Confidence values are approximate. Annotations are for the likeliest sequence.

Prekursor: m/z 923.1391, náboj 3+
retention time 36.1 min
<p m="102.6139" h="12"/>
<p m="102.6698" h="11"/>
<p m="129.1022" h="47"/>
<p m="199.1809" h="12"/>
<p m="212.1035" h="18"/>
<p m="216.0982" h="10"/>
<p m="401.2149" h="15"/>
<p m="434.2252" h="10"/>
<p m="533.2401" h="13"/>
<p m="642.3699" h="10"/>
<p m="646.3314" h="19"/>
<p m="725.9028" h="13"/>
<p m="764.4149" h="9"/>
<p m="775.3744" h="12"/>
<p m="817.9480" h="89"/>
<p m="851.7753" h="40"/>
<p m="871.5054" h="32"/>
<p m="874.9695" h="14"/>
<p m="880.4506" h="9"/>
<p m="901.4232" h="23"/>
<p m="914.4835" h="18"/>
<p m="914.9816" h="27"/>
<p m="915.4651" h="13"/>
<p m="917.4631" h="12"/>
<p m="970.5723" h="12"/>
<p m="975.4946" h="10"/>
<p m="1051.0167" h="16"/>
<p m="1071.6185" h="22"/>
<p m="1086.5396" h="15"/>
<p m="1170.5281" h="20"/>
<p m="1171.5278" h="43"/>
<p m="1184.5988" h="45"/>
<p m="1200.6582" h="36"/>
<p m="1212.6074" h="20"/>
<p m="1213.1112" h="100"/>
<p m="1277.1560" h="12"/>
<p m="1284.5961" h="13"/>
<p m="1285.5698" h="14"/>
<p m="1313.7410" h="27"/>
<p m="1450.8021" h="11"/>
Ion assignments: y4 at 434.2252, y23^2 at 1212.6074, b2 at 216.0982, b4 at 401.2149, y1-H2O at 129.1022, p-NH3^3 at 917.4631
Peptide matches:
- NTKGPVASIFYQGLDRAGESIESAEK, 60%
Precursor neutral mass: 2766.395 Da

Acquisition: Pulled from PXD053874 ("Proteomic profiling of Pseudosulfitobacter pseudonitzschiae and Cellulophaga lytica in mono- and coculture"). Organisms in this study: Cellulophaga lytica and Pseudosulfitobacter pseudonitzschiae. Recorded for this sample: material: cells from agar colonies; medium: RMAR agar (1.2% agar). Enzyme: trypsin. Instrument: Orbitrap Exploris 480 (fragmentation by HCD).